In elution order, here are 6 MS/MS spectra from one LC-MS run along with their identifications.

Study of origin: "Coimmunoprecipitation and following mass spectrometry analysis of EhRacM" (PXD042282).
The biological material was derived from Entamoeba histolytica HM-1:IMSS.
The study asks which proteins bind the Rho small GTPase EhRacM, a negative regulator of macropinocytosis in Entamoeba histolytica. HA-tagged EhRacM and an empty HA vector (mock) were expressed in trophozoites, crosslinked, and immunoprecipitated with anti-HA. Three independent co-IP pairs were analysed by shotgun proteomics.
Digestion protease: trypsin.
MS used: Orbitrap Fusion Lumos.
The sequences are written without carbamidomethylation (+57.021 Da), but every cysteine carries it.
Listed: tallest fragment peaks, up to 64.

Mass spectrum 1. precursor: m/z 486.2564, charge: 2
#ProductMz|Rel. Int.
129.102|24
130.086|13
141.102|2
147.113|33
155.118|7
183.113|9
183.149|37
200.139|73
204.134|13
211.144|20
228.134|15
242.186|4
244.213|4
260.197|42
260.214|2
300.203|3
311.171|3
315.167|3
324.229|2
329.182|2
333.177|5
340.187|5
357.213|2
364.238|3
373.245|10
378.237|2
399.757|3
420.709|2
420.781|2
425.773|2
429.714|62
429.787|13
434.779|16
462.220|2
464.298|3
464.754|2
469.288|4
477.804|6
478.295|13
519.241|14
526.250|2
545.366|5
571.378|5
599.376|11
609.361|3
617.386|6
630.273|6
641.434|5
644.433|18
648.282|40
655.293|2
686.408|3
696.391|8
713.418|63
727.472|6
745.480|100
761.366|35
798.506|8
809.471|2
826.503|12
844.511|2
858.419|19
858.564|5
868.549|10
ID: LPIEGEEGK
Probability: 0.99
Calculated mass: 970.4971 Da; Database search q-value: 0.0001
Assigned peaks: 129.10 [y1-H2O], 130.09 [y1-NH3], 147.11 [y1], 183.15 [a2], 204.13 [y2], 211.14 [b2], 315.17 [y3-H2O], 324.23 [b3], 333.18 [y3], 340.19 [PIE internal], 420.71 [y8-H2O^2+], 429.71 [y8^2+], 462.22 [y4], 519.24 [y5], 526.25 [PIEGE internal], 630.27 [y6-H2O], 648.28 [y6], 655.29 [PIEGEE internal], 761.37 [y7], 858.42 [y8]

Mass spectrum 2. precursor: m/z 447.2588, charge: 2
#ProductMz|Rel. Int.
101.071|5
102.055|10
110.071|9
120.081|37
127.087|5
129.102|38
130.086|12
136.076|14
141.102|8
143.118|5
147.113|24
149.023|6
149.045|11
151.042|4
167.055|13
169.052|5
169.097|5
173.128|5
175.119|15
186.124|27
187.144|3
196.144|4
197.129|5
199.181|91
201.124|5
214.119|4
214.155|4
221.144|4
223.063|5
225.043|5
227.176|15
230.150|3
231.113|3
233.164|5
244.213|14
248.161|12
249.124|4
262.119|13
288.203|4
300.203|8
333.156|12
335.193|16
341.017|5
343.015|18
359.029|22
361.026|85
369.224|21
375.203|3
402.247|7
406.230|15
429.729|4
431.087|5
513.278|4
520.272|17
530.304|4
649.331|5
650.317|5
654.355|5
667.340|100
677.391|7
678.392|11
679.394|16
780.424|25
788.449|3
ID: IIFNASTK
Probability: 0.99
Calculated mass: 892.5018 Da; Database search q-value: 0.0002
Assigned peaks: 120.08 [imm. F], 129.10 [y1-H2O], 130.09 [y1-NH3], 147.11 [y1], 199.18 [a2], 227.18 [b2], 230.15 [y2-H2O], 248.16 [y2], 262.12 [FN internal], 333.16 [FNA internal], 335.19 [y3], 375.20 [IFN internal], 406.23 [y4], 520.27 [y5], 649.33 [y6-H2O], 650.32 [y6-NH3], 667.34 [y6], 780.42 [y7]

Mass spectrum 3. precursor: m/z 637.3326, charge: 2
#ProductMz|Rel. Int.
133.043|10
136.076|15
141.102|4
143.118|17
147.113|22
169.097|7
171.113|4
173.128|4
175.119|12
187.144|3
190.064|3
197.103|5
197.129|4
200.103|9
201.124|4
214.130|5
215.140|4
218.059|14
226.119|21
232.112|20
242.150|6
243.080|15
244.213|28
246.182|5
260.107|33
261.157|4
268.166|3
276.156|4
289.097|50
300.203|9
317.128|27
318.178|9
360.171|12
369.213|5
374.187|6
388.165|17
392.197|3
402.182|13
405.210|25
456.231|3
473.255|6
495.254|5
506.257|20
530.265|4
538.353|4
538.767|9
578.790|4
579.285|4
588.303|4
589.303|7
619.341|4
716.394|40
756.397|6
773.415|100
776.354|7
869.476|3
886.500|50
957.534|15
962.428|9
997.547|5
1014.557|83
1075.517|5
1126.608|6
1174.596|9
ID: VCGALGPLTSGNK
Probability: 0.99
Calculated mass: 1272.6496 Da; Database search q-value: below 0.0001
Assigned peaks: 133.04 [imm. C(cam)], 143.12 [LG-CO internal], 147.11 [y1], 171.11 [LG internal], 187.14 [LT-CO internal], 190.06 [CG-CO internal], 197.13 [LT-H2O internal], 215.14 [LT internal], 218.06 [CG internal], 232.11 [a2], 242.15 [GAL internal], 260.11 [b2], 261.16 [y2], 268.17 [LGP internal], 289.10 [CGA internal], 317.13 [b3], 318.18 [y3], 360.17 [a4], 369.21 [GPLT internal], 388.17 [b4], 402.18 [CGAL internal], 405.21 [y4], 506.26 [y5], 578.79 [y12-H2O^2+], 579.29 [y12-NH3^2+], 619.34 [y6], 716.39 [y7], 773.42 [y8], 869.48 [y9-NH3], 886.50 [y9], 957.53 [y10], 1014.56 [y11], 1174.60 [y12]

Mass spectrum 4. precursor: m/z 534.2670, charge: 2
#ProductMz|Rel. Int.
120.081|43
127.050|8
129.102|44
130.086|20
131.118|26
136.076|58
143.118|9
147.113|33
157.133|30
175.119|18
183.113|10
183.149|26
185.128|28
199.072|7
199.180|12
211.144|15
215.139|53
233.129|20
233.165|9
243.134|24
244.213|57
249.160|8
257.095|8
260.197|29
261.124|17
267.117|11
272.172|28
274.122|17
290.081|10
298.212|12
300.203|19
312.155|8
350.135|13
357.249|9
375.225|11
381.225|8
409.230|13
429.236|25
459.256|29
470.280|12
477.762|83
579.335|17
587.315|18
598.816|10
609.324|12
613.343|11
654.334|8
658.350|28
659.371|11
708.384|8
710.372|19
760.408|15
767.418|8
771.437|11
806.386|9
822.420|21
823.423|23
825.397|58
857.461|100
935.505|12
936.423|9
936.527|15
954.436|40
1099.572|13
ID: IEDTSFDLK
Probability: 0.99
Calculated mass: 1066.5183 Da; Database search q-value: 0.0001
Assigned peaks: 120.08 [imm. F], 129.10 [y1-H2O], 130.09 [y1-NH3], 147.11 [y1], 215.14 [a2], 243.13 [b2], 260.20 [y2], 350.14 [SFD internal], 375.23 [y3], 609.32 [y5], 710.37 [y6], 825.40 [y7], 936.42 [y8-H2O], 954.44 [y8]
Further peaks fit a co-eluting peptide: LCEPYLNEGIHPR (3+), giving 175.12 [y1], 272.17 [y2], 274.12 [b2], 409.23 [y3], 579.34 [y5], 822.42 [y7], 935.51 [y8]

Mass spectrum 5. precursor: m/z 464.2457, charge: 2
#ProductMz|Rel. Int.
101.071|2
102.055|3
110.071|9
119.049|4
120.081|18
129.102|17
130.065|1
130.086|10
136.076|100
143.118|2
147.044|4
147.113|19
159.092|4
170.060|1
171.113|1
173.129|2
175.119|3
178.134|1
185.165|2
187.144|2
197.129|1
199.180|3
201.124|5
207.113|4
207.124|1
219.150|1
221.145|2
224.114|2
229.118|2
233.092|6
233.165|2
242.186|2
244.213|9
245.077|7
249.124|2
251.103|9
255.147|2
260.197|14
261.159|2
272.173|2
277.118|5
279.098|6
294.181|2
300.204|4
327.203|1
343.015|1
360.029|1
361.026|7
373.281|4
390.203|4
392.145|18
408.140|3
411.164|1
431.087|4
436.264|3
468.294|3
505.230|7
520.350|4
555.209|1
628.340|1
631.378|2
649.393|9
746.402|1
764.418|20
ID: YDEFIIK
Probability: 0.99
Calculated mass: 926.4749 Da; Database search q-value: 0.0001
Assigned peaks: 102.06 [imm. E], 120.08 [imm. F], 129.10 [y1-H2O], 130.09 [y1-NH3], 136.08 [imm. Y], 147.11 [y1], 233.17 [FI-CO internal], 242.19 [y2-H2O], 245.08 [DE internal], 249.12 [EF-CO internal], 251.10 [a2], 260.20 [y2], 261.16 [FI internal], 277.12 [EF internal], 279.10 [b2], 373.28 [y3], 390.20 [EFI internal], 392.15 [DEF internal], 408.14 [b3], 505.23 [DEFI internal], 520.35 [y4], 555.21 [b4], 631.38 [y5-H2O], 649.39 [y5], 746.40 [y6-H2O], 764.42 [y6]

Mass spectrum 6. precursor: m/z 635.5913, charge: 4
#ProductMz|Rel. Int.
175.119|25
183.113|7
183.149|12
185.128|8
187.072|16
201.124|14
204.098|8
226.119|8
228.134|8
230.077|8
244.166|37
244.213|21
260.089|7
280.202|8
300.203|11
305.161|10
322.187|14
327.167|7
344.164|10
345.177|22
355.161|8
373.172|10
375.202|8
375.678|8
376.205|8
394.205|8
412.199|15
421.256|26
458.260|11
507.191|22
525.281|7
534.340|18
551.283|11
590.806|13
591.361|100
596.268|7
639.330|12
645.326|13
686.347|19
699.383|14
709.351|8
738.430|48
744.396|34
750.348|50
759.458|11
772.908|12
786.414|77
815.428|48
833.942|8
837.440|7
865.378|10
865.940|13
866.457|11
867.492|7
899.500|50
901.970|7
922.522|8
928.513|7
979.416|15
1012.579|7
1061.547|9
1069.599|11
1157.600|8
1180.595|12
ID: LDHTELKPVM(ox)PPIGEGAFGLVFR
Probability: 0.99
Calculated mass: 2538.3305 Da; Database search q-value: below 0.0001
Assigned peaks: 175.12 [y1], 201.12 [a2], 305.16 [y2-NH3], 322.19 [y2], 344.16 [PVM(ox) internal], 394.21 [b10^3+], 421.26 [y3], 534.34 [y4], 551.28 [PPIGEG internal], 590.81 [b10^2+], 591.36 [y5], 596.27 [b5], 639.33 [b11^2+], 709.35 [b6], 738.43 [y6], 744.40 [b13^2+], 772.91 [b14^2+], 837.44 [b7], 865.94 [b16^2+], 1180.60 [b10]